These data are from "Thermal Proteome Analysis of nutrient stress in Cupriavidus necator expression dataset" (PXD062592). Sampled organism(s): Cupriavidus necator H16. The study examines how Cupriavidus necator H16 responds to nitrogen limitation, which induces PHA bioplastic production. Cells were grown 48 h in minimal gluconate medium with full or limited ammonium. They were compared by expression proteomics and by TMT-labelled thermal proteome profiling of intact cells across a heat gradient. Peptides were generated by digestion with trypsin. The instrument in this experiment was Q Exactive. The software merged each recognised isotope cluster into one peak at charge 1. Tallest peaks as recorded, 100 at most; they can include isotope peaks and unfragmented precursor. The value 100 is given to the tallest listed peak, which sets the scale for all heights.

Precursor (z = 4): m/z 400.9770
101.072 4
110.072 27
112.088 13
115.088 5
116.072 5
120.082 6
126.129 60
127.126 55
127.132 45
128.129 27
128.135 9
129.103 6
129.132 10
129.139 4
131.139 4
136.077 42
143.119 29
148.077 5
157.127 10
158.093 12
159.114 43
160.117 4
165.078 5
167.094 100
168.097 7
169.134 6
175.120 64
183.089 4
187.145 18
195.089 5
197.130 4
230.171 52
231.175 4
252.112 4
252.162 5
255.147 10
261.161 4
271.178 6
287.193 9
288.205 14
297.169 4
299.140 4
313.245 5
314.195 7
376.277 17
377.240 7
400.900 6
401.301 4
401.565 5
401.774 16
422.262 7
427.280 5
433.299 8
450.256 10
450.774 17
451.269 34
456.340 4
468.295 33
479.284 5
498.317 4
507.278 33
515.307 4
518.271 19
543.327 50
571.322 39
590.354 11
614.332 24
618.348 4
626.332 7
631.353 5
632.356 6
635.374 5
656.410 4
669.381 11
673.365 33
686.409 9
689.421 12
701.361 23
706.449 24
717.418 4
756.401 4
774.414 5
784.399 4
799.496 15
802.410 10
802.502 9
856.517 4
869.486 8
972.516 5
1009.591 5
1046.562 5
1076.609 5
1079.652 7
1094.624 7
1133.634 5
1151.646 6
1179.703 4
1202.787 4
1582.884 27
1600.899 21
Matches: {"(+229.16)-GYGH(+57.02)TLGNALRR": 0.90}
PTMs: a TMT 6/10/11-plex tag on the N-terminus and carbamidomethylation on H4 | Elemental formula: C66[13C]4H114N23[15N]O19 | Calculated monoisotopic mass: 1599.8797 Da | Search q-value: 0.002 | Observed mass: 1599.879 Da
Assignments:
- 175.120: y_1
- 686.409: y_6
- 799.496: y_7
- 450.774: y_8^2
- 1094.624: y_9
- 1151.646: y_10
- 287.193: b_1
- 450.256: b_2
- 507.278: b_3
- 701.361: b_4
- 802.410: b_5
- 972.516: b_7
- 158.093: y_1-17
- 314.195: y_2-17
- 427.280: y_3-17
- 498.317: y_4-17
- 669.381: y_6-17
- 1076.609: y_9-18
- 1133.634: y_10-18
- 784.399: b_5-18
- 422.262: a_2
- 479.284: a_3
- 673.365: a_4
- 774.414: a_5
- 1600.899: p
- 110.072: imm H
- 112.088: imm R-17
- 136.077: imm Y
- 230.171: tag ion
- 126.129: reporter ion
- 127.126: reporter ion
- 127.132: reporter ion
- 128.129: reporter ion
- 128.135: reporter ion
- 129.132: reporter ion
- 129.139: reporter ion
- 131.139: reporter ion
- 231.175: tag ion isotope